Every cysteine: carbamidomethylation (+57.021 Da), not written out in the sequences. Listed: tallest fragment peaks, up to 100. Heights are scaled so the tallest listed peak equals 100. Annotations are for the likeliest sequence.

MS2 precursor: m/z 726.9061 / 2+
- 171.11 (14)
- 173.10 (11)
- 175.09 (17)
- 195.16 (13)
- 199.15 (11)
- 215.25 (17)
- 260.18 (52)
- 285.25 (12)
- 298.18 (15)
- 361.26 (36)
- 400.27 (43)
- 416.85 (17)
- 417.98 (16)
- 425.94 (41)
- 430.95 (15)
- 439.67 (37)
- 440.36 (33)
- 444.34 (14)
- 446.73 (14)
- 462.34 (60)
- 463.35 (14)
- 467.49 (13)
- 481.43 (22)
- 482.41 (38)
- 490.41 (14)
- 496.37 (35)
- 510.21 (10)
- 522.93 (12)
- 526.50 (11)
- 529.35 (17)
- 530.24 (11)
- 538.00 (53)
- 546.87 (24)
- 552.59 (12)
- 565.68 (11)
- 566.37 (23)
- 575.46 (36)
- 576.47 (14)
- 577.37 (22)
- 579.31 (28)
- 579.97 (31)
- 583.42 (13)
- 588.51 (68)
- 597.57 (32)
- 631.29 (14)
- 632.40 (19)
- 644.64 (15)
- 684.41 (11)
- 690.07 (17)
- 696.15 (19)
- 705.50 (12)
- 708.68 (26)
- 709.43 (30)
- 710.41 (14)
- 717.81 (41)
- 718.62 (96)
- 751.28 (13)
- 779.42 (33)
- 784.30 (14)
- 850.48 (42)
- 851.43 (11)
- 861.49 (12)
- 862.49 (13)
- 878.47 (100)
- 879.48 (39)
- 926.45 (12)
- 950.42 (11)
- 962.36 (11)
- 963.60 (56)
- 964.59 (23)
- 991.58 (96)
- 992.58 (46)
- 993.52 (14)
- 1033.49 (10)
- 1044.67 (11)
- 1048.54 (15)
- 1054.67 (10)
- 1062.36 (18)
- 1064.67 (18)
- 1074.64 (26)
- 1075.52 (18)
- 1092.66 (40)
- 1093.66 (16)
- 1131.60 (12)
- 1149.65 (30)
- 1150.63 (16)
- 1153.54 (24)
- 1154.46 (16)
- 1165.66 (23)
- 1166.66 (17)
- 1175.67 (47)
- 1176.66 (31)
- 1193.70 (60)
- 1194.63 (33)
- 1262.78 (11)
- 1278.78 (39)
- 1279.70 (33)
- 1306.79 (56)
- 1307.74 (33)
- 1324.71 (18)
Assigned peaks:
y2 +LK: 260.18
y3 +T: 361.26
y4 +T: 462.34
y5 +I: 575.46
b2 +RK: 285.25
b3 +D: 400.27
b4 +E: 529.35
b6 +SY: 779.42
b7 +V: 878.47
b8 +I: 991.58
b8^2: 496.37
b9 +T: 1092.66
b10 +T: 1193.70
b10^2: 597.57
b11 +L: 1306.79
y4-H2O: 444.34
b7-NH3: 861.49
b9-H2O: 1074.64
b10-H2O: 1175.67
a9: 1064.67
a10: 1165.66
precursor-H2O^2: 717.81
y4 M+1: 463.35
y5 M+1: 576.47
b7 M+1: 879.48
b8 M+1: 992.58
b9-H2O M+1: 1075.52
b9 M+1: 1093.66
b10-H2O M+1: 1176.66
b10 M+1: 1194.63
b11 M+1: 1307.74
Best match: RKDESYVITTLK [99%]
Chemical formula: C64H109N17O21
Precursor mass error: -0.5 ppm
Matched intensity: 44%
Cleavages seen: 9 of 11
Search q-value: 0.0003
Precursor neutral mass: 1451.798 Da

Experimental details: An anaerobic enrichment culture dominated by Acetobacterium wieringae (with a minor Comamonas sp.) was grown on H2/bicarbonate with or without isoprene to find proteins involved in isoprene reduction to methylbutene. Label-free comparative metaproteomics of replicate cultures from both conditions was combined with metagenome-assembled genomes. Proteins were cut into peptides with trypsin. The mass spectrometer used was Orbitrap Fusion Lumos, with HCD as the fragmentation method. Fragment masses are of low resolution, good to about 0.5 m/z.